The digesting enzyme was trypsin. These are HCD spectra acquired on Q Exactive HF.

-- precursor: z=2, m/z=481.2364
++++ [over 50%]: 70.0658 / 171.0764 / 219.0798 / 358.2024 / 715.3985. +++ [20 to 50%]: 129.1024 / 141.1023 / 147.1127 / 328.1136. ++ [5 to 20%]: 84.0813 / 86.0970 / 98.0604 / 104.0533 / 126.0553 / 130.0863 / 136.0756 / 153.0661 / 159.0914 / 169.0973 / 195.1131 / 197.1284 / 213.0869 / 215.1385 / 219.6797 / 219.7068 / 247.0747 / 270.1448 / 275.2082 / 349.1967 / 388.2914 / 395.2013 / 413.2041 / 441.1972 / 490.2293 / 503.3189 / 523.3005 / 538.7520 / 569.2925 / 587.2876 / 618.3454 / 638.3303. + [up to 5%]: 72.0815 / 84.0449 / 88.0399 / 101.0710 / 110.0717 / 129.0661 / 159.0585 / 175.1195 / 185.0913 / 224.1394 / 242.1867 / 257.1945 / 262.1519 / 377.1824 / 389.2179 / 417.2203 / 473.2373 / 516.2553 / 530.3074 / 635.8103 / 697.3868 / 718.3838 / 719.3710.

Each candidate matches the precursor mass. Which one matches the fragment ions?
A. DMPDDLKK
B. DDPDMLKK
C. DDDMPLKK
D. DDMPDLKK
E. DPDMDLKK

Choice A (DMPDDLKK). Matches among the b and y ions: 8 for A, 4 for B, 3 for C, 4 for D and 6 for E.

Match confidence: near certain, 99%
Ion assignments: 70.0658 P immonium, 84.0813 K-NH3 immonium, 86.0970 L/I immonium, 88.0399 a(1), 104.0533 M immonium, 129.1024 y(1)-H2O, 130.0863 y(1)-NH3, 147.1127 y(1), 185.0913 int. PD-CO, 213.0869 int. PD, 219.0798 a(2), 242.1867 int. LK, 247.0747 b(2), 275.2082 y(2), 328.1136 int. PDD, 349.1967 y(6)-H2O 2+, 358.2024 y(6) 2+, 388.2914 y(3), 441.1972 int. PDDL, 503.3189 y(4), 569.2925 int. PDDLK, 618.3454 y(5), 697.3868 y(6)-H2O, 715.3985 y(6)